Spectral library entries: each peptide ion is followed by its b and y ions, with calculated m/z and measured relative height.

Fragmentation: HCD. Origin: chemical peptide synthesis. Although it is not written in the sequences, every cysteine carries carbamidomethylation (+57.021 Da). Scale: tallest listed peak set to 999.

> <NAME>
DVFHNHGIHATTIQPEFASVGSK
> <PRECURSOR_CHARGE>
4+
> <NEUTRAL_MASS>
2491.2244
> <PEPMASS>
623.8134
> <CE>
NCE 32
147.113   41 "y1"
215.103   52 "b2"
234.145   30 "y2"
291.166   189 "y3"
348.190   38 "y7^2"
376.849   13 "b10^3"
390.235   99 "y4"
444.214   33 "b12^3"
461.237   476 "y9^2"
477.267   252 "y5"
499.230   64 "b4"
524.595   35 "b14^3"
529.252   269 "b9^2"
548.304   324 "y6"
564.770   249 "b10^2"
615.294   280 "b11^2"
665.818   433 "b12^2"
695.372   676 "y7"
722.360   170 "b13^2"
750.332   46 "b6"
786.389   426 "b14^2"
786.904   305 "y15^2"
824.415   189 "y8"
899.437   22 "b16^2"
920.437   123 "b8"
921.468   999 "y9"
1057.496   53 "b9"
1229.581   24 "b11"
END

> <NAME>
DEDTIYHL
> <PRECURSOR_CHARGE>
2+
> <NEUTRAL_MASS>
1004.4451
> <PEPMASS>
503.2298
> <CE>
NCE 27
132.102   137 "y1"
245.077   640 "b2"
269.161   302 "y2"
360.104   142 "b3"
432.224   347 "y3"
461.151   90 "b4"
545.308   216 "y4"
574.235   12 "b5"
646.356   352 "y5"
761.383   999 "y6"
END

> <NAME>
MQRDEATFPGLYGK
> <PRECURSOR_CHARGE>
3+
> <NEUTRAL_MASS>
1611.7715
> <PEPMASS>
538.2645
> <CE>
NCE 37
147.113   175 "y1"
204.134   275 "y2"
317.682   481 "y6^2"
367.198   486 "y3"
416.207   35 "b3"
480.282   51 "y4"
531.234   64 "b4"
537.303   360 "y5"
634.356   999 "y6"
660.277   259 "b5"
731.314   215 "b6"
832.362   329 "b7"
979.430   106 "b8"
END

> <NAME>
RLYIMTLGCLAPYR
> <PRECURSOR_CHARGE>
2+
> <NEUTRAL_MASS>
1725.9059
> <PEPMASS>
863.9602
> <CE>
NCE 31
175.119   790 "y1"
435.235   319 "y3"
506.272   87 "y4"
554.786   69 "b9^2"
619.356   65 "y5"
836.408   294 "y7"
891.512   105 "b7"
948.534   86 "b8"
949.492   114 "y8"
1050.540   296 "y9"
1108.564   98 "b9"
1181.581   371 "y10"
1221.648   260 "b10"
1292.685   999 "b11"
1294.665   222 "y11"
1457.728   421 "y12"
1552.802   249 "b13"
1570.812   441 "y13"
END

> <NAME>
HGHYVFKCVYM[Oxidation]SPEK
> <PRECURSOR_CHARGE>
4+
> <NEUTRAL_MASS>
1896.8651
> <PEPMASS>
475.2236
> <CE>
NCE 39
147.113   492 "y1"
166.577   178 "b3^2"
187.108   33 "y3^2"
195.088   795 "b2"
248.109   249 "b4^2"
297.643   129 "b5^2"
332.147   999 "b3"
343.829   41 "b8^3"
371.177   28 "b6^2"
373.208   946 "y3"
435.224   33 "b7^2"
460.240   456 "y4"
495.210   656 "b4"
515.240   205 "b8^2"
564.774   74 "b9^2"
579.270   28 "y9^2"
594.278   376 "b5"
607.276   205 "y5"
741.347   277 "b6"
770.339   144 "y6"
869.442   114 "b7"
1029.438   90 "y8"
END

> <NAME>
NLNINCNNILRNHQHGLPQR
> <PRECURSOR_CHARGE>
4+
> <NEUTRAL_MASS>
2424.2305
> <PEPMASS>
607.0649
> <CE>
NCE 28
175.119   21 "y1"
228.134   246 "b2"
342.177   68 "b3"
400.230   22 "y3"
455.261   13 "b4"
570.336   45 "y5"
619.652   113 "y15^3"
657.666   401 "y16^3"
678.374   22 "y11^2"
695.361   338 "y17^3"
707.395   63 "y6"
727.370   15 "b12^2"
733.375   999 "y18^3"
848.959   17 "y14^2"
928.974   39 "y15^2"
985.996   117 "y16^2"
END

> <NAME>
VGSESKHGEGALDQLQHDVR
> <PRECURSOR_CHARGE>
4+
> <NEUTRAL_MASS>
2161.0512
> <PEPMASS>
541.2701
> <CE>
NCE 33
157.097   263 "b2"
175.119   259 "y1"
244.129   76 "b3"
263.640   71 "y4^2"
274.187   925 "y2"
389.214   171 "y3"
448.241   118 "y7^2"
505.754   125 "y8^2"
520.244   56 "b11^2"
525.594   75 "y14^3"
526.273   430 "y4"
562.296   68 "y9^2"
568.292   66 "y15^3"
597.303   264 "y16^3"
626.326   120 "y11^2"
634.299   184 "b13^2"
640.317   190 "y17^3"
654.332   396 "y5"
663.320   69 "b19^3"
669.328   352 "y18^3"
688.335   999 "y19^3"
690.847   58 "y12^2"
719.358   274 "y13^2"
767.416   182 "y6"
787.887   301 "y14^2"
1010.501   95 "y8"
END

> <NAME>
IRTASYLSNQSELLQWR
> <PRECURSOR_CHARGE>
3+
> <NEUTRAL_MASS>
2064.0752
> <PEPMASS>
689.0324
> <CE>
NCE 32
175.119   442 "y1"
270.192   47 "b2"
301.674   50 "y4^2"
346.690   97 "b6^2"
361.198   486 "y2"
442.277   71 "b4"
446.748   63 "b8^2"
489.257   631 "y3"
503.769   110 "b9^2"
529.309   241 "b5"
567.799   234 "b10^2"
602.341   798 "y4"
611.315   56 "b11^2"
675.836   70 "b12^2"
692.373   875 "b6"
715.425   640 "y5"
732.378   79 "b13^2"
805.457   691 "b7"
844.468   558 "y6"
892.489   383 "b8"
931.500   999 "y7"
1006.532   238 "b9"
1059.558   151 "y8"
1173.601   84 "y9"
1260.633   81 "y10"
END

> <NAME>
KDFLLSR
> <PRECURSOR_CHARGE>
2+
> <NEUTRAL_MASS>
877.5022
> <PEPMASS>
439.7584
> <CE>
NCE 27
175.119   78 "y1"
244.129   120 "b2"
262.151   86 "y2"
318.197   10 "y5^2"
375.235   234 "y3"
391.198   41 "b3"
488.319   237 "y4"
504.282   24 "b4"
617.366   24 "b5"
635.388   644 "y5"
704.398   5 "b6"
750.414   999 "y6"
END

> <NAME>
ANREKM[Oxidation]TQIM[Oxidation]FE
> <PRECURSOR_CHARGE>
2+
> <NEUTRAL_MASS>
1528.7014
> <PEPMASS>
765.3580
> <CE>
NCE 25
148.060   32 "y1"
186.087   20 "b2"
295.129   195 "y2"
342.188   74 "b3"
442.164   487 "y3"
471.231   104 "b4"
488.237   60 "b8^2"
544.779   224 "b9^2"
555.248   137 "y4"
599.326   193 "b5"
618.297   999 "b10^2"
672.818   40 "y10^2"
683.307   143 "y5"
691.831   794 "b11^2"
729.839   22 "y11^2"
746.361   172 "b6"
784.355   68 "y6"
847.409   66 "b7"
931.390   39 "y7"
975.468   188 "b8"
1059.485   28 "y8"
1088.552   348 "b9"
1235.587   67 "b10"
END

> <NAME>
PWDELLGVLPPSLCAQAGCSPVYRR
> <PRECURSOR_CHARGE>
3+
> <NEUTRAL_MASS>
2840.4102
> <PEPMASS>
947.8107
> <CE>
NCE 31
175.119   93 "y1"
284.139   177 "b2"
399.166   228 "b3"
528.209   311 "b4"
641.293   230 "b5"
754.377   83 "b6"
811.398   73 "b7"
861.414   48 "y15^2"
909.941   783 "y16^2"
966.483   508 "y17^2"
1016.017   169 "y18^2"
1044.527   999 "y19^2"
1101.070   594 "y20^2"
1157.612   121 "y21^2"
1222.133   69 "y22^2"
1264.621   64 "y11"
1279.646   147 "y23^2"
END

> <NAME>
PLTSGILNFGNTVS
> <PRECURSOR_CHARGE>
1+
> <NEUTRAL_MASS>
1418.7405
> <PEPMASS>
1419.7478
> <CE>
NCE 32
211.144   337 "b2"
312.192   519 "b3"
399.224   146 "b4"
456.245   895 "b5"
569.329   999 "b6"
624.299   37 "y6"
682.413   521 "b7"
738.342   44 "y7"
796.456   315 "b8"
851.426   28 "y8"
943.525   273 "b9"
1000.546   34 "b10"
1114.589   87 "b11"
1215.637   32 "b12"
END

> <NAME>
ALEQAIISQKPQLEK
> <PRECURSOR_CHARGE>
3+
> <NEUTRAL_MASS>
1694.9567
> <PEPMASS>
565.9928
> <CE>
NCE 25
147.113   19 "y1"
185.128   296 "b2"
276.155   10 "y2"
314.171   52 "b3"
389.239   7 "y3"
435.756   9 "y7^2"
442.230   47 "b4"
479.272   110 "y8^2"
513.267   26 "b5"
535.814   158 "y9^2"
592.356   111 "y10^2"
614.351   49 "y5"
626.351   19 "b6"
627.874   261 "y11^2"
691.904   318 "y12^2"
742.446   9 "y6"
756.425   999 "y13^2"
812.967   41 "y14^2"
957.536   40 "y8"
1070.620   32 "y9"
END

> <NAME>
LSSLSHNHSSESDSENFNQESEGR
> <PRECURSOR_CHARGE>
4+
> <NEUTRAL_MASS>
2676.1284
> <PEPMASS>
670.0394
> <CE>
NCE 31
175.119   51 "y1"
201.123   96 "b2"
232.140   272 "y2"
361.183   141 "y3"
448.215   755 "y4"
577.258   724 "y5"
691.303   477 "b13^2"
705.316   500 "y6"
734.819   359 "b14^2"
799.340   553 "b15^2"
819.359   563 "y7"
856.361   999 "b16^2"
876.432   84 "b8"
929.896   200 "b17^2"
986.917   99 "b18^2"
END